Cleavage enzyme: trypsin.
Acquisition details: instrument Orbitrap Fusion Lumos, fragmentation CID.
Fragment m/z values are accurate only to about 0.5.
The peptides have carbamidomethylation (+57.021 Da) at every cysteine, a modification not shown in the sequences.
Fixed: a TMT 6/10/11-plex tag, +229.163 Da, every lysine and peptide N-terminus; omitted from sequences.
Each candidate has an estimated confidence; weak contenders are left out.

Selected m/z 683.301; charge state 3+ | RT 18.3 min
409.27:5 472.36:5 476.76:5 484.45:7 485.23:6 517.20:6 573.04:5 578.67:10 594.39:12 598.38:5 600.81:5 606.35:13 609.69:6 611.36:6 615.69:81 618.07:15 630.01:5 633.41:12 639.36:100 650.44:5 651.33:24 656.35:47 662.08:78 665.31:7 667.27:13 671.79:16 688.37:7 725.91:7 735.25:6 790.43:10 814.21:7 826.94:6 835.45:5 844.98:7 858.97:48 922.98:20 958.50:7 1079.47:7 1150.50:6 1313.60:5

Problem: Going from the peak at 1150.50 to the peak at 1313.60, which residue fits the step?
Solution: Peak-to-peak difference 163.10; matches tyrosine (Y), residue mass 163.06.

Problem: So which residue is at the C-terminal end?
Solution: That is asparagine (N).

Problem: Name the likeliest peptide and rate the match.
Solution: LESEM(ox)EDAYHEHQAN
ID confidence: almost certain

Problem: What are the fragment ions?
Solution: b14^3 639.36; b13^3 615.69; b12^2 858.97; b13^2 922.98; y11-H2O^2 671.79; b14-H2O^3 633.41; b11^2 790.43; b14^2 958.50; b10^2 725.91; b4 688.37; b7 1079.47; y6 735.25; b8 1150.50; b5 835.45; b9 1313.60; b2 472.36

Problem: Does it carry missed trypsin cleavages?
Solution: There are none.

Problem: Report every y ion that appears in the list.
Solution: y6.

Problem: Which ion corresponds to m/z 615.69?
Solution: Identity of m/z 615.69: b13^3 - the first 13 residues (LESEMEDAYHEHQ), charge 3+.

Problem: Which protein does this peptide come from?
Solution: Splicing factor, proline- and glutamine-rich (SFPQ, P23246), residues 519 to 533.